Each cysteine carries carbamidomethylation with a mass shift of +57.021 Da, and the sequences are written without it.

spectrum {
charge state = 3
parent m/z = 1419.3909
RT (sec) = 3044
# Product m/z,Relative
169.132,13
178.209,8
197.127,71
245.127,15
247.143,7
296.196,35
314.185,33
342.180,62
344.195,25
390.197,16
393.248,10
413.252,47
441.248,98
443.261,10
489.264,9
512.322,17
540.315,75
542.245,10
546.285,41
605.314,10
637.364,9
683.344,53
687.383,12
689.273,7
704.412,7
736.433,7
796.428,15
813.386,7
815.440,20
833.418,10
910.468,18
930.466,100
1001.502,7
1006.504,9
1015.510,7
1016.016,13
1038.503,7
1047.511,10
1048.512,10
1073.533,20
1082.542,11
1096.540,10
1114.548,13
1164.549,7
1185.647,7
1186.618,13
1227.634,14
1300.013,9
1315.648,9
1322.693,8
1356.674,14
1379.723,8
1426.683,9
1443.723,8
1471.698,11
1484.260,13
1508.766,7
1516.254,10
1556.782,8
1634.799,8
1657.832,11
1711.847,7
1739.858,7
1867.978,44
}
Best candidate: (+26.02)-LGVPPFVVFQDPSLEDM(+15.99)ALKYPITLQELYNIHGVGEGK - probable, 85%; or anything else - outside chance, 15%
Modified residues: an acetaldehyde adduct on the N-terminus and oxidation on M17
Mass error: -9.5 ppm
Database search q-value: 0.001
Protein's organism: Flavobacterium johnsoniae
Observed mass: 4255.151 Da
Stretches of unproven order: L1-G2, P5-F6, V8-D11, S13-K20, P22-I23, G35-K38
Interpreted peaks:
- a(2), 169.132
- b(2), 197.127
- internal PF, 245.127
- internal FV, 247.143
- b(3), 296.196
- y(7)^2, 342.180
- internal PFV, 344.195
- y(4), 390.197
- b(4), 393.248
- internal VPPF, 441.248
- internal PFVV, 443.261
- y(5), 489.264
- internal PPFVV, 540.315
- internal PSLED, 542.245
- y(6), 546.285
- b(6), 637.364
- y(7), 683.344
- internal PPFVVF, 687.383
- internal PSLEDM(+15.99), 689.273
- b(7), 736.433
- y(8), 796.428
- y(9), 910.468
- y(18)^2, 1016.016
- y(10), 1073.533
- y(11), 1186.618
- y(12), 1315.648
- b(12), 1322.693
- y(13)-17, 1426.683
- y(13), 1443.723
- y(27)-64^2, 1484.260
- y(27)^2, 1516.254
- y(14), 1556.782
- y(15), 1657.832
- y(17), 1867.978

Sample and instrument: Origin (species): Flavobacterium johnsoniae UW101. Experimental condition: strain: UW101; material: soluble fraction; extract: SDS-PAGE gel bands, trypsin digest. Proteins were subjected to digestion with trypsin. Instrument: Orbitrap Fusion Lumos.